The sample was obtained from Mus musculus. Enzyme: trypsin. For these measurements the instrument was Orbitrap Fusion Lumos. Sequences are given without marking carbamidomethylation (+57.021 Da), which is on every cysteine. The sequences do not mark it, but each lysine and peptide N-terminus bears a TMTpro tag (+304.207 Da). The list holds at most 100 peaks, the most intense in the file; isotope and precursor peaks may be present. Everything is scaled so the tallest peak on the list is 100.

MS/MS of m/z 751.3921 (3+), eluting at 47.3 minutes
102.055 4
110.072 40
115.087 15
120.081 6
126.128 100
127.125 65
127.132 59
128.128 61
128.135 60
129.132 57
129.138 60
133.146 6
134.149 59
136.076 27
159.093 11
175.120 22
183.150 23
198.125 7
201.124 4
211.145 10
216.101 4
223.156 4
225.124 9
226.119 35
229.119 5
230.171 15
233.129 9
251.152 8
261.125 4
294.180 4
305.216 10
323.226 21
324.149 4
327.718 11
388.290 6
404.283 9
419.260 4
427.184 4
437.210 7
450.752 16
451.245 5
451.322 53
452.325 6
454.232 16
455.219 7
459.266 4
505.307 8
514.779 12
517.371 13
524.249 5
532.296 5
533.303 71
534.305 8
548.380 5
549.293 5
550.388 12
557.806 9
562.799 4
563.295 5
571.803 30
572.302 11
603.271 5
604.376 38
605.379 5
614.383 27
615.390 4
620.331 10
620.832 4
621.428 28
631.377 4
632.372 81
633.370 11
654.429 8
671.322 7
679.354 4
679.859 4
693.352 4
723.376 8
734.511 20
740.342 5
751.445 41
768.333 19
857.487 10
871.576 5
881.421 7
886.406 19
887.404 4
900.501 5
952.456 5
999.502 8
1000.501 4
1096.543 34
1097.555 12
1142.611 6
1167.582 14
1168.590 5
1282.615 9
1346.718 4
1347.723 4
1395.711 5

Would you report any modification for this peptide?
Nope.

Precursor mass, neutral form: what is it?
Evaluating 3 × (m/z − 1.00728) gives 2251.154 Da.

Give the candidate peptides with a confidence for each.
GGNVPQLDAPISQFYADR
Match probability: 90%
Alternatives: -

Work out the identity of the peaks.
m/z 126.128: reporter
m/z 632.372: b4+
m/z 533.303: b3+
m/z 127.125: reporter
m/z 128.128: reporter
m/z 129.138: reporter
m/z 128.135: reporter
m/z 127.132: reporter
m/z 134.149: reporter
m/z 129.132: reporter
m/z 604.376: a4+
m/z 1096.543: y9+
m/z 136.076: Y immonium
m/z 175.120: y1+
m/z 886.406: y7+
m/z 454.232: internal-PQLD
m/z 1167.582: y10+
m/z 1097.555: y9+ M+1
m/z 633.370: b4+ M+1
m/z 857.487: b6+
m/z 305.216: whole tag
m/z 1282.615: y11+
m/z 505.307: a3+
m/z 534.305: b3+ M+1
m/z 999.502: y8+
m/z 671.322: y5+
m/z 120.081: F immonium
m/z 133.146: reporter
m/z 605.379: a4+ M+1
m/z 1168.590: y10+ M+1
m/z 1395.711: y12+
m/z 524.249: y4+
m/z 887.404: y7+ M+1
m/z 419.260: b2+
m/z 1000.501: y8+ M+1

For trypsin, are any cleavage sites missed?
Zero missed sites.